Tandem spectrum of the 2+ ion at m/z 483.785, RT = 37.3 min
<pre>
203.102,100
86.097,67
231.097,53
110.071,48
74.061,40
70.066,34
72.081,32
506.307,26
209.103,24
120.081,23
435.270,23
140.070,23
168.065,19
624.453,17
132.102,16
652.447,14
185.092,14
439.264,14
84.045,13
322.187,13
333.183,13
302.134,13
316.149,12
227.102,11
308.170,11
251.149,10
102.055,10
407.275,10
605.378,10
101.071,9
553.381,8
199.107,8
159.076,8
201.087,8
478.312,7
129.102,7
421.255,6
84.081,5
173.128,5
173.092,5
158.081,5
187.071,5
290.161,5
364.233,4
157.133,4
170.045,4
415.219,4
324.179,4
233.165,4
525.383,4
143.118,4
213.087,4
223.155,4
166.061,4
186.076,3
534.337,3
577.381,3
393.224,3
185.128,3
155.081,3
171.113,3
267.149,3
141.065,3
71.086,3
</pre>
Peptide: TEALIHAVL (prob. 0.99)
Share of listed intensity explained: 63%
Bond coverage: 6 of 8
Protein's organism: Homo sapiens
Measured neutral mass: 965.555 Da
Residues whose order the peaks leave open: T1-E2, A7-V8
Fragment annotation:
132.10 y1
439.26 y4
231.10 b2
302.13 b3
415.22 b4
333.18 b6²⁺
421.26 y4-H2O
213.09 b2-H2O
324.18 b6-H2O²⁺
74.06 a1
203.10 a2
143.12 internal AV-CO
157.13 internal AL-CO
171.11 internal AV
173.09 internal EA-CO
185.13 internal AL
201.09 internal EA
209.10 internal HA
223.16 internal IH-CO
251.15 internal IH
308.17 internal HAV
322.19 internal IHA
364.23 internal LIH
435.27 internal ALIH
72.08 imm(V)
84.05 imm(E-H2O)
86.10 imm(L/I)
102.06 imm(E)
110.07 imm(H)

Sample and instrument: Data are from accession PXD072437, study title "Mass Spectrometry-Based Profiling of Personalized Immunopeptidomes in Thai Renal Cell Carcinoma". The sample derives from Homo sapiens. Recorded for this sample: material: kidney tumour tissue; clinical group: renal cell carcinoma; extract: HLA class I immunopeptides (W6/32 immunoprecipitation); fraction: 5. There was no protease digestion in this experiment. Spectra were acquired on Q Exactive HF.